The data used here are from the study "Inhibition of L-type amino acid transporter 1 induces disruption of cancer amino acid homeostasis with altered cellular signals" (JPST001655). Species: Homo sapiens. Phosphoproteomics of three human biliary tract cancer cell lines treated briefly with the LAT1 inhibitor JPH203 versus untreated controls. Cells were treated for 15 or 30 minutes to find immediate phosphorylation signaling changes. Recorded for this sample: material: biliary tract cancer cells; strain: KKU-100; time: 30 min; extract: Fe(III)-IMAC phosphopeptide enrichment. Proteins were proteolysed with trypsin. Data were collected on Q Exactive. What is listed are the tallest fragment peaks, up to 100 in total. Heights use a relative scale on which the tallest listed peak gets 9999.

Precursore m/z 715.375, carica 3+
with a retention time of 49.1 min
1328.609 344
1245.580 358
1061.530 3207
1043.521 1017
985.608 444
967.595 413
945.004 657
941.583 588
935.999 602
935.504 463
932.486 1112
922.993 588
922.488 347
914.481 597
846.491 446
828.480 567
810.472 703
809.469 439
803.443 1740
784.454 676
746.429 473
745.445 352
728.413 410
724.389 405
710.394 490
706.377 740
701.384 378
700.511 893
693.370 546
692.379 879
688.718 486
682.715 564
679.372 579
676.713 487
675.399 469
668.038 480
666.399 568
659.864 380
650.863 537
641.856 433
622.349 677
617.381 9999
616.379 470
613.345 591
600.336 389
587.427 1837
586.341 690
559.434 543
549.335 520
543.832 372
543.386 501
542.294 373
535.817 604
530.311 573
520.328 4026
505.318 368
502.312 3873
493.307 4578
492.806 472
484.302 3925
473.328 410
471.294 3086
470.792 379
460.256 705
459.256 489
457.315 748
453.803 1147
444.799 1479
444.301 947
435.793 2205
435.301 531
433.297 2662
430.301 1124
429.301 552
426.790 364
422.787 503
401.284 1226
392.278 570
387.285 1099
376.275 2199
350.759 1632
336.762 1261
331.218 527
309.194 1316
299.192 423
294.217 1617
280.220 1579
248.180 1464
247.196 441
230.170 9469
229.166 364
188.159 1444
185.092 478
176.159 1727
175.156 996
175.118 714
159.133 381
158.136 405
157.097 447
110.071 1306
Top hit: [TMT6plex]-K[TMT6plex]LTS[Phospho]DEEGEPSGK[TMT6plex] (moderate, 75%) / [TMT6plex]-K[TMT6plex]LT[Phospho]SDEEGEPSGK[TMT6plex] (very low, 20%)
The fragments leave the site open.
Protein match: RNA polymerase-associated protein LEO1 (LEO1, Q8WVC0)
Protein positions: 627-639
Identified fragments for the leading candidate: internal PS-CO = 157.10, internal PS = 185.09, cleaved tag = 230.17, b1++ = 294.22, y4++ = 309.19, b2++ = 350.76, y1+ = 376.28, b3-H2O++ = 392.28, b3++ = 401.28, y2+ = 433.30, b4-H3PO4++ = 435.79, b5-H3PO4++ = 493.31, y3-H2O+ = 502.31, y3+ = 520.33, b5++ = 542.29, a1+ = 559.43, b1+ = 587.43, y4+ = 617.38, b7-H3PO4++ = 622.35, b8-H3PO4++ = 650.86, p-H3PO4+++ = 682.72, b2+ = 700.51, y5-H2O+ = 728.41, y5+ = 746.43, y6+ = 803.44, y7-H2O+ = 914.48, y7+ = 932.49, b5-H3PO4+ = 985.61, y8-H2O+ = 1043.52, y8+ = 1061.53, y10-H3PO4+ = 1245.58